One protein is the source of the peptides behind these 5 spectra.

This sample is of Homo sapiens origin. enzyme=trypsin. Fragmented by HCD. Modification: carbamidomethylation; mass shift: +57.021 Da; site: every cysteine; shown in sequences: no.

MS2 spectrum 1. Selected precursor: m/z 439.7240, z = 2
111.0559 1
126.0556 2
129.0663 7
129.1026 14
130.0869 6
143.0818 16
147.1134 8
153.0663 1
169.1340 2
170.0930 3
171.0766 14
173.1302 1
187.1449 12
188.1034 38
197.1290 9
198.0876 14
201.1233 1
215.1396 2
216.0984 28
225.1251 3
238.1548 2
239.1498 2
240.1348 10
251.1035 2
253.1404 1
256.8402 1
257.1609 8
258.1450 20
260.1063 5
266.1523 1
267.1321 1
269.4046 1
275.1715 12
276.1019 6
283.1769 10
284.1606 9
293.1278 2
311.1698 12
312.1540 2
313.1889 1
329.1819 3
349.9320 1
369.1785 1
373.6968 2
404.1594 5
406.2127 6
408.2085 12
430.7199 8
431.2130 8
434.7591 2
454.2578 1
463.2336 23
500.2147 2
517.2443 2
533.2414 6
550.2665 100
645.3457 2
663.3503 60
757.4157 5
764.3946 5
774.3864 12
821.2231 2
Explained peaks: 550.27 y5+, 663.35 y6+, 188.10 a2+, 216.10 b2+, 463.23 y4+, 258.15 y2-NH3+, 198.09 b2-H2O+, 129.10 y1-H2O+, 275.17 y2+, 311.17 b3-H2O+, 187.14 int. TI-CO, 197.13 int. TI-H2O, 257.16 y2-H2O+, 430.72 p-H2O++, 147.11 y1+, 431.21 p-NH3++, 533.24 y5-NH3+, 406.21 y3+, 130.09 y1-NH3+, 276.10 int. SGM, 404.16 int. SGMQ, 260.11 int. MQ, 764.39 y7+, 329.18 b3+, 373.70 y7-H2O++, 312.15 b3-NH3+, 215.14 int. TI, 645.35 y6-H2O+, 201.12 int. IS, 173.13 int. IS-CO
Peptide: NTISGMQK
Assignment confidence: 99%
Runners-up: none

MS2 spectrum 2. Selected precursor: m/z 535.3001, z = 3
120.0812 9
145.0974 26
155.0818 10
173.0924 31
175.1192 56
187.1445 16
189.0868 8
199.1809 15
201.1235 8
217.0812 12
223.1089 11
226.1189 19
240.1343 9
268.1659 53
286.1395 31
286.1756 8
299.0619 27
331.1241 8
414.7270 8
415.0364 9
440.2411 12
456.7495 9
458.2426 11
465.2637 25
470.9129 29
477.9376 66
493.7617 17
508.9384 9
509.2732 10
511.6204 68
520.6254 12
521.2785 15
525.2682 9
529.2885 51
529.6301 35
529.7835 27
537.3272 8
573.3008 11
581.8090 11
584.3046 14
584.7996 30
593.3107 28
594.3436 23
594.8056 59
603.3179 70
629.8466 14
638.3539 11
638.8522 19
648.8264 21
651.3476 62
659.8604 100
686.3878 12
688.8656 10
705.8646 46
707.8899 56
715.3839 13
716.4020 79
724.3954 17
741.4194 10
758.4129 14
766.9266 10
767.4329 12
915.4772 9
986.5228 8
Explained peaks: 659.86 y9++, 716.40 y10++, 603.32 y8++, 511.62 y11+++, 477.94 y10+++, 651.35 y9-NH3++, 594.81 y8-NH3++, 707.89 y10-NH3++, 175.12 y1+, 268.17 b3-H2O+, 173.09 b2+, 529.78 y7++, 145.10 a2+, 465.26 y6++, 758.41 y11-NH3++, 715.38 b11++, 767.43 y11++ isotope, 440.24 y9+++, 766.93 y11++, 155.08 b2-H2O+, 120.08 imm(F), 456.75 y6-NH3++, 286.18 b3+
Peptide: ATLLFERQQWRR
Assignment confidence: 99%
Runners-up: none

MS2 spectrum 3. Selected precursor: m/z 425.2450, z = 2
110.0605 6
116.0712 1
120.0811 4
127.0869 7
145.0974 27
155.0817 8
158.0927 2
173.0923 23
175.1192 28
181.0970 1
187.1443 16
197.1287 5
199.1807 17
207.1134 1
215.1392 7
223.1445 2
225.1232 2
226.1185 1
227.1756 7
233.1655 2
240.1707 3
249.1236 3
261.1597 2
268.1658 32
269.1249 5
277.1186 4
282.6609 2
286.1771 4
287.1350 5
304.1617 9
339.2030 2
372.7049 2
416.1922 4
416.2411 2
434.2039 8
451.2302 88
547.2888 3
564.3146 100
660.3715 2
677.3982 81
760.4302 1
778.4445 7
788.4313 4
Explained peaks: 564.31 y4+, 451.23 y3+, 677.40 y5+, 268.17 b3-H2O+, 175.12 y1+, 145.10 a2+, 173.09 b2+, 199.18 int. LL-CO, 187.14 int. TL-CO, 304.16 y2+, 155.08 b2-H2O+, 434.20 y3-NH3+, 227.18 int. LL, 778.44 y6+, 215.14 int. TL, 287.14 y2-NH3+, 197.13 int. TL-H2O, 286.18 b3+, 277.12 int. FE, 120.08 imm(F), 547.29 y4-NH3+, 249.12 int. FE-CO, 261.16 int. LF, 233.17 int. LF-CO, 158.09 y1-NH3+, 416.24 p-H2O++, 660.37 y5-NH3+, 282.66 y4++, 339.20 y5++, 760.43 y6-H2O+
Peptide: ATLLFER
Assignment confidence: 99%
Runners-up: none

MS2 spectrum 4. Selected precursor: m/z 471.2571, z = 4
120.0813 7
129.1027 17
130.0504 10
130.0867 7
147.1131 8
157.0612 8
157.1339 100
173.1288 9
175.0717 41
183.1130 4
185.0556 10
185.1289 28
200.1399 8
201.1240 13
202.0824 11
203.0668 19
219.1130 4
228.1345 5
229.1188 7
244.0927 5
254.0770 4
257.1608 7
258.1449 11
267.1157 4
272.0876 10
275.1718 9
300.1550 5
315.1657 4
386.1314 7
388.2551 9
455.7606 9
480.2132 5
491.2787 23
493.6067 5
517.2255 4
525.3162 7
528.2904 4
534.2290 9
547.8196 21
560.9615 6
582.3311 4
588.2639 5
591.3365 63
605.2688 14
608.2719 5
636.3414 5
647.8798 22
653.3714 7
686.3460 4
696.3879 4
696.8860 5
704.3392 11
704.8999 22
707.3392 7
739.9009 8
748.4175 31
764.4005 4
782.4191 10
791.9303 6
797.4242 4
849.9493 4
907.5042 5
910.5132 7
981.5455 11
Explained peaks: 157.13 a2+, 591.34 y10++, 175.07 int. SS, 748.42 y13++, 185.13 b2+, 491.28 y8++, 704.90 y12++, 647.88 y11++, 547.82 y9++, 203.07 int. DS, 129.10 y1-H2O+, 201.12 int. LS, 202.08 int. SN, 981.55 y8+, 258.14 y2-NH3+, 782.42 y6+, 185.06 int. DS-H2O, 275.17 y2+, 455.76 y7++, 173.13 int. LS-CO, 388.26 y3+, 739.90 y13-NH3++, 157.06 int. SS-H2O, 200.14 int. AK, 147.11 y1+, 229.12 int. LD, 910.51 y7+, 653.37 y5+, 257.16 y2-H2O+, 130.09 y1-NH3+, 525.32 y4+, 791.93 y14++, 300.16 b3+, 696.89 y12-NH3++ isotope, 228.13 int. NL, 636.34 y5-NH3+, 588.26 b6+, 696.39 y12-NH3++, 183.11 int. LS-H2O, 528.29 y14+++, 315.17 int. SNL, 764.40 y6-H2O+, 582.33 y10-H2O++
Peptide: ALDSSNLSLAKEQHLQK
Assignment confidence: 99%
Runners-up: none

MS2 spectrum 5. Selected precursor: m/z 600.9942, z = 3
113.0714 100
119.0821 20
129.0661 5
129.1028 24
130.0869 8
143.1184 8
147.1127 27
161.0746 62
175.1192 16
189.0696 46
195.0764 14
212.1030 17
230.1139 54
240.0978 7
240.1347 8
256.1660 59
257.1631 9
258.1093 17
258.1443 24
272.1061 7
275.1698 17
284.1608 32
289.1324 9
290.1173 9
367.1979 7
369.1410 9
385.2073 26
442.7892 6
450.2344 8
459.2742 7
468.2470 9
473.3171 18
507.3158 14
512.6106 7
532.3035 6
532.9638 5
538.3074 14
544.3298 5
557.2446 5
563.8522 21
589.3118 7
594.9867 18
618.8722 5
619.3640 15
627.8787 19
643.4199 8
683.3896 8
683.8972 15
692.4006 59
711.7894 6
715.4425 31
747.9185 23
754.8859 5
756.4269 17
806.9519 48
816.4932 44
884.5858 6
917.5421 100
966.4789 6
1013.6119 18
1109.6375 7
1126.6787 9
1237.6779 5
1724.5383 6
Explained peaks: 161.07 a2+, 692.40 y11++, 230.11 int. TQ, 806.95 y13++, 189.07 b2+, 147.11 y1+, 258.14 y2-NH3+, 129.10 y1-H2O+, 747.92 y12-NH3++, 563.85 y9++, 627.88 y10++, 594.99 p-H2O+++, 1013.61 y8+, 212.10 int. TQ-H2O, 275.17 y2+, 756.43 y12++, 258.11 int. QE, 619.36 y10-NH3++, 683.90 y11-NH3++, 538.31 y13+++, 507.32 y8++, 290.12 b3+, 1126.68 y9+, 257.16 y2-H2O+, 130.09 y1-NH3+, 683.39 y11-H2O++, 643.42 y5+, 272.11 b3-H2O+, 240.10 int. QE-H2O, 442.79 y7++, 618.87 y10-H2O++, 754.89 b13-H2O++
Peptide: GMTQEQLEQIRLVQK
Assignment confidence: 99%
Runners-up: none

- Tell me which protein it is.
  RIB43A-like with coiled-coils protein 2 (RIBC2, Q9H4K1).

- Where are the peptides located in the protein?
  NTISGMQK (138-145), GMTQEQLEQIRLVQK (280-294), ATLLFER (324-330), ATLLFERQQWRR (324-335), ALDSSNLSLAKEQHLQK (342-358).

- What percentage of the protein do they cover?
  A total of 52 of 382 residues (14%).